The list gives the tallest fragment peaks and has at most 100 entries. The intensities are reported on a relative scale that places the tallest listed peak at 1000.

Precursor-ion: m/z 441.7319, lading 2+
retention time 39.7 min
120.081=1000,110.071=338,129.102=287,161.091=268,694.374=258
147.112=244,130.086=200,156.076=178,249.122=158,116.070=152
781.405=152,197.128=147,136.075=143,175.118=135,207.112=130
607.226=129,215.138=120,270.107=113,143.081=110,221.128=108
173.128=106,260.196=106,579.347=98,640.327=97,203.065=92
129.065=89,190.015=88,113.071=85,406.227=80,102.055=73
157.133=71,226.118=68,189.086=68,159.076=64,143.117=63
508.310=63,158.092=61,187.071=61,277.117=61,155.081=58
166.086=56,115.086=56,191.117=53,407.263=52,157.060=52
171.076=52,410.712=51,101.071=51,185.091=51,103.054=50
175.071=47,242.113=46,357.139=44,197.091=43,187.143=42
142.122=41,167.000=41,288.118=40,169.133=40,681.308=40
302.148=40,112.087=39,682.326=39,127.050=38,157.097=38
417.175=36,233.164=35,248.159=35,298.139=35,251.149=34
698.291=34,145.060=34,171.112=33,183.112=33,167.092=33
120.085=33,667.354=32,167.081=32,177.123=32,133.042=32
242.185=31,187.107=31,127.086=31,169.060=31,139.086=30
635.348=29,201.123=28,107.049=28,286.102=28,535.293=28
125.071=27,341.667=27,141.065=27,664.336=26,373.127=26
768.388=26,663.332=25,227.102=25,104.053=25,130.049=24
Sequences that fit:
1. TSDATFLK, 0.99
Mods: none | Calculated mass: 881.4494 Da | Mass error: -0.2 ppm | Protein match: Ubiquitin carboxyl-terminal hydrolase (Bm13846, A0A0H5S0S1) | Position in protein: 193-200 | Neutral mass: 881.449 Da | Peptide ends: one end was not made by the enzyme
Annotation: immonium F (120.081), y1-H2O (129.102), a2 (161.091), y6 (694.374), y1 (147.112), y1-NH3 (130.086), y7 (781.405), internal DAT-H2O (270.107), y2 (260.196), y5 (579.347), b2 (189.086), y4 (508.310), y3 (407.263), b2-H2O (171.076), b4-H2O (357.139), internal DAT (288.118), y2-H2O (242.185), b3-H2O (286.102)

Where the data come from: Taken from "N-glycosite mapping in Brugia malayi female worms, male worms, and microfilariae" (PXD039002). Biological source: Brugia malayi. Sample conditions: material: microfilariae; time: microfilariae; treatment: PNGase F deglycosylation in 18O water; extract: total tryptic peptides (no enrichment). Digest: trypsin. Fragmentation: HCD; instrument: Q Exactive.